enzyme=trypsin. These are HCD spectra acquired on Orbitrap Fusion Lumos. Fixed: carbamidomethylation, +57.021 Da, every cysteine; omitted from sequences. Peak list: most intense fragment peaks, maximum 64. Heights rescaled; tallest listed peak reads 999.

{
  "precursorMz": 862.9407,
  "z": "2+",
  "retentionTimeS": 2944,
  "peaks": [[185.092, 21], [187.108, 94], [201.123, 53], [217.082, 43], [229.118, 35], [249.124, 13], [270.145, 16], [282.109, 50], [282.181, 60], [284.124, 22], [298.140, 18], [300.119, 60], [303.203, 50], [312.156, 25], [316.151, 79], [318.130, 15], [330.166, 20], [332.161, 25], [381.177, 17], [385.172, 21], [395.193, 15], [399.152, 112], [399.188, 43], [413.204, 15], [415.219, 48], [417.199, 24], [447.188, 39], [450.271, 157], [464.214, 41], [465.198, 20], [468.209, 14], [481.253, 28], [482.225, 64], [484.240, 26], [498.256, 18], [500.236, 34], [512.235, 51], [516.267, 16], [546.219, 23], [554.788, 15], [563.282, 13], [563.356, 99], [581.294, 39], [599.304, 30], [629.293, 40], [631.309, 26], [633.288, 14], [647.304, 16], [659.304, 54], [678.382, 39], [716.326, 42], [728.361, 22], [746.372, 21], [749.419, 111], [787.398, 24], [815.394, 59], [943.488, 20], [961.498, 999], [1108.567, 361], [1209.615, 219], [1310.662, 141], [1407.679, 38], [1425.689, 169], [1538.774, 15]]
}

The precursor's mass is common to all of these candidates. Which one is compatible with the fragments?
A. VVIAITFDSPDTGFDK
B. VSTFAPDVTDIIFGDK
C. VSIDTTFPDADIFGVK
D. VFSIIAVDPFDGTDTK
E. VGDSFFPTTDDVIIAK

C

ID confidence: 99%
Peak identities: 187.108 (b2), 201.123 (int(SI)), 217.082 (int(DT)), 229.118 (int(ID)), 249.124 (int(TF)), 282.181 (b3-H2O), 284.124 (int(PDA)), 298.140 (int(SID-H2O)), 300.119 (int(DTT-H2O)), 303.203 (y3), 312.156 (int(IDT-H2O)), 316.151 (int(SID)), 318.130 (int(DTT)), 330.166 (int(IDT)), 399.152 (int(PDAD)), 415.219 (b4), 417.199 (int(SIDT)), 450.271 (y4), 465.198 (int(DTTF)), 481.253 (y9²⁺), 498.256 (b5-H2O), 512.235 (int(PDADI)), 516.267 (b5), 554.788 (y10²⁺), 563.356 (y5), 599.304 (b6-H2O), 659.304 (int(PDADIF)), 678.382 (y6), 746.372 (b7-H2O), 749.419 (y7), 943.488 (y9-H2O), 961.498 (y9), 1108.567 (y10), 1209.615 (y11), 1310.662 (y12), 1407.679 (y13-H2O), 1425.689 (y13), 1538.774 (y14)